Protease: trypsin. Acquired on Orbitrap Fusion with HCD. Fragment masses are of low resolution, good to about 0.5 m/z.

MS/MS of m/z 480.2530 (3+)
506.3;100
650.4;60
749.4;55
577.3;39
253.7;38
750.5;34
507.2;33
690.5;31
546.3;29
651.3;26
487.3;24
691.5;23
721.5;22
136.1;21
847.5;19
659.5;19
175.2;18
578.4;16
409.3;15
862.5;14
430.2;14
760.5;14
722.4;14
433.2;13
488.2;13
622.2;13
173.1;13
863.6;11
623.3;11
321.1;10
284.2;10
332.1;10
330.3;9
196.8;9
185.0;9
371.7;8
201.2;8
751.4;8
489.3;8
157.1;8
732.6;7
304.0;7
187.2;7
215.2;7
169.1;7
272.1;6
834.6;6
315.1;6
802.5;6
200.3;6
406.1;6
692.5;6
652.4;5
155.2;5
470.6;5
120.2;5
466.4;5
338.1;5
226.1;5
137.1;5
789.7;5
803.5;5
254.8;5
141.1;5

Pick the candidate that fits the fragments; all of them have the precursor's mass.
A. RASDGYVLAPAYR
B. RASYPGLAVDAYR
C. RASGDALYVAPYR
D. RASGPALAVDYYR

RASDGYVLAPAYR, option A.

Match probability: 99%
Interpreted peaks: 175.2 is y1; 338.1 is y2; 409.3 is y3; 506.3 is y4; 253.7 is y4^2; 577.3 is y5; 690.5 is y6; 315.1 is b3; 430.2 is b4; 487.3 is b5; 650.4 is b6; 749.4 is b7; 862.5 is b8; 157.1 is y1-H2O; 200.3 is a2; 136.1 is immonium Y; 507.2 is y4 iso1; 578.4 is y5 iso1; 651.3 is b6 iso1; 750.5 is b7 iso1